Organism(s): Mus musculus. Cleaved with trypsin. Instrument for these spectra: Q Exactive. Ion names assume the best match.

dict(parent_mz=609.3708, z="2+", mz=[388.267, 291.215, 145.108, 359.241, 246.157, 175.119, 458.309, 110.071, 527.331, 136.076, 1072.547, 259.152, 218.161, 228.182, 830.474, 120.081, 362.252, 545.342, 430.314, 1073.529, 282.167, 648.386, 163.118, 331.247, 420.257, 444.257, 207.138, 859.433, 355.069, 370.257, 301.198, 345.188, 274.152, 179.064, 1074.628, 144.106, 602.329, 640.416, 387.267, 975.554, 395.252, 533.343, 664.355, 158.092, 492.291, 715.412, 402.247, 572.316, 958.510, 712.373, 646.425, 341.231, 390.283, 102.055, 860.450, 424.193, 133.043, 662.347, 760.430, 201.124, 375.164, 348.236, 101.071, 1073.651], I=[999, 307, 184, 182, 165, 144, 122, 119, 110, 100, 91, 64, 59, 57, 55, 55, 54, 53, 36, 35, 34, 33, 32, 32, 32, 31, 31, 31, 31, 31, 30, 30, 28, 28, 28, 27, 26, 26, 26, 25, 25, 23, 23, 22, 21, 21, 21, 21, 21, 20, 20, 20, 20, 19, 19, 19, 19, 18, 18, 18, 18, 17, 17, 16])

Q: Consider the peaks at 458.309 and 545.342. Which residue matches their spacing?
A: The gap amounts to 87.033; the matching residue is serine (S) at residue mass 87.032.

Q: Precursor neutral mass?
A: The calculation (m/z − 1.00728) × 2 returns 1216.727 Da.

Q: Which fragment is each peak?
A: y2 (388.27), y1 (291.22), intact tag (145.11), b2 (359.24), b1 (246.16), b3 (458.31), b4-H2O (527.33), a1 (218.16), b7 (830.47), b4 (545.34), a3 (430.31), a2 (331.25), y2-H2O (370.26), b5-H2O (640.42), b2-H2O (341.23), y6 (760.43), int. SI (201.12)

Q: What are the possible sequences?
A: (itraq4)-TIVSIGDPK(itraq4) (prob. 99%)

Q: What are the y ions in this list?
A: y1, y2 and y6.